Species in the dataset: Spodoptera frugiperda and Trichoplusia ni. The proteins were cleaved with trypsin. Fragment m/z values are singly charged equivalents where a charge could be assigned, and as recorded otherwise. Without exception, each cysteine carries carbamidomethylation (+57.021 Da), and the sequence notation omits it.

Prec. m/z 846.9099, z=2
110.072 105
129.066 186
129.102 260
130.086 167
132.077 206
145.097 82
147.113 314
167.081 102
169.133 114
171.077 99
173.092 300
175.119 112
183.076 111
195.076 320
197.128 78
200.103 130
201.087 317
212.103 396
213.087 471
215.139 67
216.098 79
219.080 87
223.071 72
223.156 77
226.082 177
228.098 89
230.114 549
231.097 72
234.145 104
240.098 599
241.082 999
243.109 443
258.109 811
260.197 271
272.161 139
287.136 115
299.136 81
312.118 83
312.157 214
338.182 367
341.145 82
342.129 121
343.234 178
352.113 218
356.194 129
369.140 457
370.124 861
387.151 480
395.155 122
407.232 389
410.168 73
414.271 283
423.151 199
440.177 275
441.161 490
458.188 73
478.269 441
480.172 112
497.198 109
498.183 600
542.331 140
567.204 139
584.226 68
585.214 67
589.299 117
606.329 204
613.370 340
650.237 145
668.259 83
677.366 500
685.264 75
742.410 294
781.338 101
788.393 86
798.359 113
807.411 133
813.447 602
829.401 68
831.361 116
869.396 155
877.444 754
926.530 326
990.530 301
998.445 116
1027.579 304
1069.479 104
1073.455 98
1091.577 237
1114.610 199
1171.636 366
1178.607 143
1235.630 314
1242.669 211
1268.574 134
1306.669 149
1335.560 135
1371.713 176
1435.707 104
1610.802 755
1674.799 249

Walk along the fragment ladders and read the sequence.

Charge 2+ and m/z 846.9099 put the neutral mass of the precursor at 1691.805 Da.

Starting from water plus a proton (19.018), the y series reads from the C-terminus:
y1 147.113: +128.095 = K
y2 260.197: +113.084 = L/I
y3 407.232: +147.035 = M(+15.99)
y4 478.269: +71.037 = A
y5 606.329: +128.060 = Q
y6 677.366: +71.037 = A
y8 877.444: +200.078 = possibly A + E (order not shown)
y9 990.530: +113.086 = L/I
y10 1091.577: +101.047 = T
y11 1178.607: +87.030 = S
y12 1235.630: +57.023 = G
y13 1306.669: +71.039 = A
y14 1435.707: +129.038 = E
Difference between MH+ and the last y ion: 257.11 = possibly A + W, or E + Q (order not shown)

b series (read from the N-terminus; start 1.007, a proton):
b2 258.109: +257.102 = possibly A + W, or C(+57.02) + P, or E + Q (order not shown)
b3 387.151: +129.042 = E
b4 458.188: +71.037 = A

What the steps support is <gap 257.102>EAGSTL<gap 200.078>AQAM(+15.99)LK; they leave the rest open. Leu and Ile weigh the same, so both are written L.

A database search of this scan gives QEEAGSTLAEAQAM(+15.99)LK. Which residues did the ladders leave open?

- QE: calculated 257.101, observed 257.102
- AE: calculated 200.080, observed 200.078
Its calculated mass is 1691.804 Da, and the precursor gives 1691.805.

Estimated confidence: 0.99
Matched peaks: 129.066 = int. AG; 129.102 = y(1)-H2O; 130.086 = y(1)-NH3; 147.113 = y(1); 173.092 = int. EA-CO; 183.076 = int. EA-H2O; 197.128 = int. TL-H2O; 200.103 = int. AQ; 201.087 = int. EA; 215.139 = int. TL; 216.098 = int. AGS; 219.080 = int. AM(+15.99); 230.114 = a(2); 240.098 = b(2)-H2O; 241.082 = b(2)-NH3; 258.109 = b(2); 260.197 = y(2); 343.234 = y(3)-CH4SO; 369.140 = b(3)-H2O; 370.124 = b(3)-NH3; 387.151 = b(3); 407.232 = y(3); 414.271 = y(4)-CH4SO; 440.177 = b(4)-H2O; 441.161 = b(4)-NH3; 458.188 = b(4); 478.269 = y(4); 497.198 = b(5)-H2O; 498.183 = b(5)-NH3; 542.331 = y(5)-CH4SO; 584.226 = b(6)-H2O; 585.214 = b(6)-NH3; 589.299 = y(5)-NH3; 606.329 = y(5); 613.370 = y(6)-CH4SO; 677.366 = y(6); 742.410 = y(7)-CH4SO; 788.393 = y(7)-H2O; 798.359 = b(8)-H2O; 813.447 = y(8)-CH4SO; 869.396 = b(9)-H2O; 877.444 = y(8); 926.530 = y(9)-CH4SO; 990.530 = y(9); 998.445 = b(10)-H2O; 1027.579 = y(10)-CH4SO; 1069.479 = b(11)-H2O; 1091.577 = y(10); 1114.610 = y(11)-CH4SO; 1171.636 = y(12)-CH4SO; 1178.607 = y(11); 1235.630 = y(12); 1242.669 = y(13)-CH4SO; 1268.574 = b(13)-H2O; 1306.669 = y(13); 1371.713 = y(14)-CH4SO; 1435.707 = y(14)